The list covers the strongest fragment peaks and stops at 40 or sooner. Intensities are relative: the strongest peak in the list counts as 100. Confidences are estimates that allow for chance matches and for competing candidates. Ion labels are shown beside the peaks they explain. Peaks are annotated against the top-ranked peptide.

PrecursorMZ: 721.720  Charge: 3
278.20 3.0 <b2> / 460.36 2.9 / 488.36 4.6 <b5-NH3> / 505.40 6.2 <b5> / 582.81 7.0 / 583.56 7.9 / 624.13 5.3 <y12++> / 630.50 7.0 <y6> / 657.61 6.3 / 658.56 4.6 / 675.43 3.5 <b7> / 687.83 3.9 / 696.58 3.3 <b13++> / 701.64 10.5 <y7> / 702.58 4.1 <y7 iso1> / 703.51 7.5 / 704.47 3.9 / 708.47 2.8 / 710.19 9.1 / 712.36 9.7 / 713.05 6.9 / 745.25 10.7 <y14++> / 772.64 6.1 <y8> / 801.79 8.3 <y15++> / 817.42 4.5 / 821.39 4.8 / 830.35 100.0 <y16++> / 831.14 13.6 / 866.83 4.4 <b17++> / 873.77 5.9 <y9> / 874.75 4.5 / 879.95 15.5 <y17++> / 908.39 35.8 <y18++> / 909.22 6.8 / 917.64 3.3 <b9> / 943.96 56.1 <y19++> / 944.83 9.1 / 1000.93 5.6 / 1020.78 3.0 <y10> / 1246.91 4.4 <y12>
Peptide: YNAGVGINKPEFTAAVVVADK (99%)
Modified residues: none
Calculated mass: 2162.1372 Da
Measured neutral mass: 2162.138 Da

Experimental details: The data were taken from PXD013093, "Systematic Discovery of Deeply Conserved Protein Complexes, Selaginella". The sample under study is from Selaginella moellendorffii. The sample: run type: fraction series; material: green tissue; extract: native protein extract, size exclusion chromatography; fraction: SEC fraction 04. Protein digestion was performed with trypsin. The instrument was Orbitrap Fusion Lumos. Expect fragment mass errors of up to 0.5 m/z.